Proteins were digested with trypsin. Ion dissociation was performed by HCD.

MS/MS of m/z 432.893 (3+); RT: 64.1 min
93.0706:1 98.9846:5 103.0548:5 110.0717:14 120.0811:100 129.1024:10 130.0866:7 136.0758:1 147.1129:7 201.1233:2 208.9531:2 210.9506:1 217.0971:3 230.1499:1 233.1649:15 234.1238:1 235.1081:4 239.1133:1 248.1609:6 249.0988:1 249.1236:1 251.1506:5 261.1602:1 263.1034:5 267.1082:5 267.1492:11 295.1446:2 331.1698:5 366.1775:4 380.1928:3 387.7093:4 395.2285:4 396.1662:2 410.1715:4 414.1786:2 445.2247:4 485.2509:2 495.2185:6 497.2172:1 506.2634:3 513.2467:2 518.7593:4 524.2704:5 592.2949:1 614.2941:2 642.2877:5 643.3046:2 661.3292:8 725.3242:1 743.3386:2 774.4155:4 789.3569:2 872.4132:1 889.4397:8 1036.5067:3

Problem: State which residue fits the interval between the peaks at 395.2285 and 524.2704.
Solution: The gap amounts to 129.0419; the matching residue is glutamate (E) at residue mass 129.0426.

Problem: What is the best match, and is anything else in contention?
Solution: LFFDLHEFTK
Estimated confidence: 0.99

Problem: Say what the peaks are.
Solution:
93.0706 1 unassigned
98.9846 5 unassigned
103.0548 5 unassigned
110.0717 14 imm. H
120.0811 100 imm. F
129.1024 10 y1-H2O
130.0866 7 y1-NH3
136.0758 1 unassigned
147.1129 7 y1
201.1233 2 unassigned
208.9531 2 unassigned
210.9506 1 unassigned
217.0971 3 unassigned
230.1499 1 y2-H2O
233.1649 15 a2
234.1238 1 unassigned
235.1081 4 FD-CO internal
239.1133 1 HE-CO internal
248.1609 6 y2
249.0988 1 HE-H2O internal
249.1236 1 FT internal
251.1506 5 LH internal
261.1602 1 b2
263.1034 5 FD internal
267.1082 5 HE internal
267.1492 11 FF-CO internal
295.1446 2 FF internal
331.1698 5 y5++
366.1775 4 DLH internal
380.1928 3 LHE internal
387.7093 4 y6++
395.2285 4 y3
396.1662 2 HEF-H2O internal
410.1715 4 FFD internal
414.1786 2 HEF internal
445.2247 4 y7++
485.2509 2 unassigned
495.2185 6 DLHE internal
497.2172 1 unassigned
506.2634 3 y4-H2O
513.2467 2 FDLH internal
518.7593 4 y8++
524.2704 5 y4
592.2949 1 y9++
614.2941 2 unassigned
642.2877 5 unassigned
643.3046 2 unassigned
661.3292 8 y5
725.3242 1 unassigned
743.3386 2 unassigned
774.4155 4 y6
789.3569 2 unassigned
872.4132 1 y7-NH3
889.4397 8 y7
1036.5067 3 y8